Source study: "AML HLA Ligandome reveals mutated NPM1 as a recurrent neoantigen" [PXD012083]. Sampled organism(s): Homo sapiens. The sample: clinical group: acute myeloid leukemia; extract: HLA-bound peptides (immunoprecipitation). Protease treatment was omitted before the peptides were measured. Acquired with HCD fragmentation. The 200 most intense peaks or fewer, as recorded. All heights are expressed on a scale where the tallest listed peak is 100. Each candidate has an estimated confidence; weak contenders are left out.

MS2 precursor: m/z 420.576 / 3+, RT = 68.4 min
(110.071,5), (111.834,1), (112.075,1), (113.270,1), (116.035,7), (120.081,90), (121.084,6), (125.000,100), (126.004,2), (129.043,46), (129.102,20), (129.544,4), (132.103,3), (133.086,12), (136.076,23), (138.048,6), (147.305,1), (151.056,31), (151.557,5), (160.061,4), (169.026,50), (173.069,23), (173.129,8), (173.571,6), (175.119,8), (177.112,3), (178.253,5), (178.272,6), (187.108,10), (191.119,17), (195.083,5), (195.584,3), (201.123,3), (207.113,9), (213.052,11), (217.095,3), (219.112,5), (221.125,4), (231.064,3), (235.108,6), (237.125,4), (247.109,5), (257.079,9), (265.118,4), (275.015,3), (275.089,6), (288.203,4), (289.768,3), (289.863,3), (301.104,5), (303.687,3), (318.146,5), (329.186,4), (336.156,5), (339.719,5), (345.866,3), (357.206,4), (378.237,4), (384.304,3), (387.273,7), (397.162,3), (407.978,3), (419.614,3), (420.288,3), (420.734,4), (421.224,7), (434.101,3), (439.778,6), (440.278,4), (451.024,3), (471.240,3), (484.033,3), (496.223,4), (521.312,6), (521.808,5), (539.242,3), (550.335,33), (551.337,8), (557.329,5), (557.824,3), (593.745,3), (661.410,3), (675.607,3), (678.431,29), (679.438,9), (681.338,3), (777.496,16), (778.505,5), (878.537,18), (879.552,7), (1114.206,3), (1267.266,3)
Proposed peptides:
* FAYTVKYVLR (confidence 0.99)
Calculated mass: 1258.7074 Da
Intensity explained: 37%
Backbone bonds with an ion: 8 of 9
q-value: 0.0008
Organism: Homo sapiens
Stretches of unproven order: F1-A2
Peak annotations: 120.081 Imm-F | 121.084 Imm-F 13C | 136.076 Imm-Y | 175.119 y1 | 191.119 a2 | 219.112 b2 | 288.203 y2 | 318.146 int AYT-H2O | 336.156 int AYT | 339.719 y5²⁺ | 387.273 y3 | 439.778 y7²⁺ | 440.278 y7²⁺ 13C | 521.312 y8²⁺ | 521.808 y8²⁺ 13C | 550.335 y4 | 551.337 y4 13C | 661.410 y5-NH3 | 678.431 y5 | 679.438 y5 13C | 777.496 y6 | 778.505 y6 13C | 878.537 y7